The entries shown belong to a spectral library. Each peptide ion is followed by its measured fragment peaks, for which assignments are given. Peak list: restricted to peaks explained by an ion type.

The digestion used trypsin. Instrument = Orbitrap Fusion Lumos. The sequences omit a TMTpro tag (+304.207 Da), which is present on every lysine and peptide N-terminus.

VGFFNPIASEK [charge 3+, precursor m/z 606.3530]
120.080, 197 <immonium F>
183.149, 173 <internal PI-28>
211.144, 68 <internal PI>
262.118, 121 <internal FN>
282.180, 31 <internal PIA>
305.213, 45 <cleaved tag>
325.187, 12 <internal NPI>
376.288, 27 <a_1>
404.282, 126 <b_1>
451.319, 280 <y_1>
461.304, 145 <b_2>
474.786, 28 <y_6^2>
562.350, 31 <y_2-18>
580.367, 162 <y_2>
608.371, 577 <b_3>
649.382, 18 <y_3-18>
667.393, 379 <y_3>
720.419, 67 <y_4-18>
727.444, 61 <a_4>
737.428, 23 <b_4-18>
738.430, 564 <y_4>
755.439, 388 <b_4>
841.487, 72 <a_5>
851.517, 40 <y_5>
869.482, 999 <b_5>
948.567, 36 <y_6>
1079.617, 10 <b_7>
Match confidence: 0.99

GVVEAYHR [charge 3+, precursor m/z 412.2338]
136.076, 128 <immonium Y>
175.119, 352 <y_1>
301.129, 79 <internal YH>
305.215, 134 <cleaved tag>
312.178, 142 <y_2>
329.157, 98 <y_5-18^2>
362.235, 597 <b_1>
433.309, 270 <a_2>
461.304, 999 <b_2>
475.240, 169 <y_3>
546.277, 383 <y_4>
560.373, 246 <b_3>
657.312, 128 <y_5-18>
675.322, 420 <y_5>
689.415, 85 <b_4>
Match confidence: 0.99

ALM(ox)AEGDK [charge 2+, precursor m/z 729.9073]
305.215, 52 <cleaved tag>
348.258, 42 <a_1>
376.252, 139 <b_1>
451.320, 195 <y_1>
461.339, 46 <a_2>
489.338, 98 <b_2>
566.347, 35 <y_2>
572.373, 66 <b_3-64>
623.369, 130 <y_3>
636.369, 35 <b_3>
697.911, 999 <parent-64^2>
707.408, 33 <b_4>
752.410, 34 <y_4>
772.453, 83 <b_5-64>
823.447, 85 <y_5>
836.455, 40 <b_5>
906.489, 75 <y_6-64>
944.502, 89 <b_7-64>
970.480, 41 <y_6>
1019.567, 71 <y_7-64>
Match confidence: 0.99

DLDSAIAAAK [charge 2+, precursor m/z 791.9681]
305.213, 651 <cleaved tag>
420.242, 608 <b_1>
451.320, 999 <y_1>
593.395, 183 <y_3>
648.354, 298 <b_3>
664.436, 190 <y_4>
735.391, 196 <b_4>
806.420, 311 <b_5>
919.509, 260 <b_6>
990.548, 166 <b_7>
1061.580, 272 <b_8>
1163.685, 177 <y_9>
Match confidence: 0.99

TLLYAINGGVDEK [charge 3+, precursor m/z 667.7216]
136.075, 318 <immonium Y>
172.071, 58 <internal NG>
215.102, 22 <internal VD>
228.134, 34 <internal IN>
229.092, 103 <internal NGG>
245.076, 24 <internal DE>
285.156, 22 <internal ING>
305.213, 109 <cleaved tag>
406.261, 108 <b_1>
451.319, 517 <y_1>
491.352, 27 <a_2>
519.346, 295 <b_2>
562.356, 69 <y_2-18>
580.362, 276 <y_2>
632.429, 999 <b_3>
677.378, 49 <y_3-18>
695.388, 699 <y_3>
767.498, 60 <a_4>
794.453, 96 <y_4>
795.492, 553 <b_4>
838.535, 42 <a_5>
851.478, 83 <y_5>
866.529, 814 <b_5>
908.498, 120 <y_6>
979.611, 88 <b_6>
1005.513, 41 <y_7-17>
1022.541, 88 <y_7>
1093.650, 23 <b_7>
1190.669, 37 <b_9-17>
Match confidence: 0.99